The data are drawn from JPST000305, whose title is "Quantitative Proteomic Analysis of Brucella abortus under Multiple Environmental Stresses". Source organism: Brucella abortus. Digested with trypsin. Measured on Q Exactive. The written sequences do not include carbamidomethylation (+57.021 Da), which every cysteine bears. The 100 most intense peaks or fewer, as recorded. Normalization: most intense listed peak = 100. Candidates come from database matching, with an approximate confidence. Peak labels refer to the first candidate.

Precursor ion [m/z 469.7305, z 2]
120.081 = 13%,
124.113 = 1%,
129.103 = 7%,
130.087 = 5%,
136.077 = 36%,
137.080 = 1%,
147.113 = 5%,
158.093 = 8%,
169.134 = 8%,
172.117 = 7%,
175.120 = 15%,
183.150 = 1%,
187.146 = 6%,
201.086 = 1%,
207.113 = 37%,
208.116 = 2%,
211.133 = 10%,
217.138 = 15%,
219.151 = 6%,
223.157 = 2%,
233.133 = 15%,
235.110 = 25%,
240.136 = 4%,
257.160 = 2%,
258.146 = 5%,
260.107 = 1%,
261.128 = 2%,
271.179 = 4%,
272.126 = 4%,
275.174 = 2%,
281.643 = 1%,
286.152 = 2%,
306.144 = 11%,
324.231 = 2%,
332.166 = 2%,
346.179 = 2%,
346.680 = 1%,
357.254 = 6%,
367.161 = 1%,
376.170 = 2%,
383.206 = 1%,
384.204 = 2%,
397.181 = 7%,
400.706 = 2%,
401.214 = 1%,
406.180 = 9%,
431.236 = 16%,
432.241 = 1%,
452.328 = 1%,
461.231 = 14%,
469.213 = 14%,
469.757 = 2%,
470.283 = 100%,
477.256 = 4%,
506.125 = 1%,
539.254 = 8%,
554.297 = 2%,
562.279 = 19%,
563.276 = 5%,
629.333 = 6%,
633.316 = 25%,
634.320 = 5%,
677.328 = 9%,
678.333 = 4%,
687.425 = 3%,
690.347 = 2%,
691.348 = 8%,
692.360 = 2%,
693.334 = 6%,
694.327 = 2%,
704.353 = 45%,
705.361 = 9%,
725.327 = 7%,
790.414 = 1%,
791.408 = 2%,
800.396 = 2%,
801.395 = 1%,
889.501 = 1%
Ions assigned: y7+ at 704.353, a2+ at 207.113, immonium Y at 136.077, b2+ at 235.110, y6+ at 633.316, y5+ at 562.279, y4+ at 431.236, y1+ at 175.120, b3+ at 306.144, y7+ M+1 at 705.361, y1-NH3+ at 158.093, y6+ M+1 at 634.320, y2-NH3+ at 286.152, a2+ M+1 at 208.116, immonium Y M+1 at 137.080, y4+ M+1 at 432.241, int(AMG) at 260.107, y5++ at 281.643
Proposed peptide: AYAAMGAQR
Confidence: 0.99
Intensity explained: 41%; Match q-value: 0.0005; Protein match: tRNA threonylcarbamoyladenosine biosynthesis protein TsaE (BruAb1_2075, Q57AG0); Location: 442-450; Organism: Brucella abortus